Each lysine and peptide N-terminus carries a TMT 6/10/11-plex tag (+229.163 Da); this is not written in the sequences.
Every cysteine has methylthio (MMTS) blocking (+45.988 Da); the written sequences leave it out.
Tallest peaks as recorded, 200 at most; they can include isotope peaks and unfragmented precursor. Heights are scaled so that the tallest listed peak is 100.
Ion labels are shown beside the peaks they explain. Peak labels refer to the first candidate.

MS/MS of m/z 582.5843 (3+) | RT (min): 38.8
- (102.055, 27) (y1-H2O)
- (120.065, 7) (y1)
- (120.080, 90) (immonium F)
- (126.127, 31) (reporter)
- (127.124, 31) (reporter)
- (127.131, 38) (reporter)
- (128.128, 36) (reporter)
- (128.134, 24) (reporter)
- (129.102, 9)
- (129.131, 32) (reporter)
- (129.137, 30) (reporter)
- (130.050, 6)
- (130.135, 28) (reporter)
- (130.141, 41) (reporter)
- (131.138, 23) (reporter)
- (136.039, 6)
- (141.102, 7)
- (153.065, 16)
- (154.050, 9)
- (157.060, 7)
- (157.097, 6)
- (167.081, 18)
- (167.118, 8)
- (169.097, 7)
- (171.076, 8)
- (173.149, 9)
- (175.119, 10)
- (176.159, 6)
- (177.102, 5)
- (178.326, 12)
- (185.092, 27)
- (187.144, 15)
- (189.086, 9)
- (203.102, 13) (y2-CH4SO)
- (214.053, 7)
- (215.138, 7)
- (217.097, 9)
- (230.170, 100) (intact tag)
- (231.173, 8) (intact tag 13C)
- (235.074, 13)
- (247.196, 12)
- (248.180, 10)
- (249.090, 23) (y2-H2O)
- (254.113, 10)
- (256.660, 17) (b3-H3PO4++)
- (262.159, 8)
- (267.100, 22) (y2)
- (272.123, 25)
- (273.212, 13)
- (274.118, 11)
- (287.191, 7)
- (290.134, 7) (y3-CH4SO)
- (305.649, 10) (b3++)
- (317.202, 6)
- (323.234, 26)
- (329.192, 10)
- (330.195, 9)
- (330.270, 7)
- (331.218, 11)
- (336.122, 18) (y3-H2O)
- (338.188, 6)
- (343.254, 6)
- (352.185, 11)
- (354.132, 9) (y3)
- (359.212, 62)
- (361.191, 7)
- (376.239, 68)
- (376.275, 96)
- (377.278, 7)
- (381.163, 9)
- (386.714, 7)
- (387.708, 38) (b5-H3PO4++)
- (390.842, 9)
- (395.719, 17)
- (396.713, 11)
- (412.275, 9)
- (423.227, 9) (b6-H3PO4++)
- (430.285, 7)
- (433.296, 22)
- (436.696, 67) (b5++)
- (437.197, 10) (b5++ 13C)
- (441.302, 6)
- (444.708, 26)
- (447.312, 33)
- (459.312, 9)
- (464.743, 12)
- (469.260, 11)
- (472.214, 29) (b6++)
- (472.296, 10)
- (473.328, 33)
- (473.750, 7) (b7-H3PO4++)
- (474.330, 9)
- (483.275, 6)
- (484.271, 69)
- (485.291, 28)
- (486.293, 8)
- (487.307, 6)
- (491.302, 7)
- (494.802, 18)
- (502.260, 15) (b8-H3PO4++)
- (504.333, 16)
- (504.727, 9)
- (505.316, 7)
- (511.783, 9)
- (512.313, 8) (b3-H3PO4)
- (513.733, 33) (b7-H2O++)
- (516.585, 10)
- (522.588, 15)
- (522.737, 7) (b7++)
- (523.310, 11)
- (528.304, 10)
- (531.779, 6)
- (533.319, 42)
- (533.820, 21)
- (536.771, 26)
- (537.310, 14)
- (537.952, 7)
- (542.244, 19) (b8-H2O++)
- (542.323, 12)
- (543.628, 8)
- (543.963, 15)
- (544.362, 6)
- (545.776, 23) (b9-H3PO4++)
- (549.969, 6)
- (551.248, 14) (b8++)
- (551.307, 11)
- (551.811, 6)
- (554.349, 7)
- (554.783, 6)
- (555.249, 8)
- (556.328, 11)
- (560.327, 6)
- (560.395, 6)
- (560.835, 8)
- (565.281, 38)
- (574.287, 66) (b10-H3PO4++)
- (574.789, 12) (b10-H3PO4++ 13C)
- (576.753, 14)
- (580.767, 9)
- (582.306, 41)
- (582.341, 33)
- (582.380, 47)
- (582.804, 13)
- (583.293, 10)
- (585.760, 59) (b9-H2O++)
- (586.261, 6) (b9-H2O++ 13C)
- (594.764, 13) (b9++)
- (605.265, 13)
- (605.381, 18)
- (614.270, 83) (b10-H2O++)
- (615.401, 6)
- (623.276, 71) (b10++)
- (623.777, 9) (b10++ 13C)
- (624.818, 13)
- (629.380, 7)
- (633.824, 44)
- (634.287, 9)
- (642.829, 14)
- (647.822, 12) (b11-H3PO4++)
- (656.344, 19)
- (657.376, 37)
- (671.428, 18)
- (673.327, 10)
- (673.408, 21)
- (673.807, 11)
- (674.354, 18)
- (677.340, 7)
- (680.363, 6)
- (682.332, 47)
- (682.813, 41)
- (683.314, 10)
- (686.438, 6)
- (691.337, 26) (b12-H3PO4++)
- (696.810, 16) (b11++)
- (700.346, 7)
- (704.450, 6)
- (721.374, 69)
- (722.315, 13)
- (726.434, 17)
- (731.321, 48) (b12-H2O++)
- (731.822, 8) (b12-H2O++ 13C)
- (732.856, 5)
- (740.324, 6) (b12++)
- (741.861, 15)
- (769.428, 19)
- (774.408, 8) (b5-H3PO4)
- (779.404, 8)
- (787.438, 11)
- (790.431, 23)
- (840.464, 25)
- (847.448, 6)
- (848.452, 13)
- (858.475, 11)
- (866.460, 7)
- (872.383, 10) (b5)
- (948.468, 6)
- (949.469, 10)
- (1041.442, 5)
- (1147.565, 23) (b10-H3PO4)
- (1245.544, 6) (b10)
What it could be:
* RGS[+79.9663]FDATGSGFSM[+15.9949]T: 99%
Matched intensity: 39%
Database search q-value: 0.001
Source protein: Plectin (Plec, Q9QXS1)
Taxon: Mus musculus
Residues the ladder does not order: R1-S3, F4-D5

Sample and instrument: Biological source: Mus musculus. Sample conditions: strain: C57BL/6J; material: quadriceps muscle; extract: TiO2 phosphopeptide enrichment (acetyl-lysine flow-through); sex: female; mixed groups: young, aged, aged + Corylin, pooled reference. Enzyme: trypsin. Instrument: Orbitrap Fusion Lumos.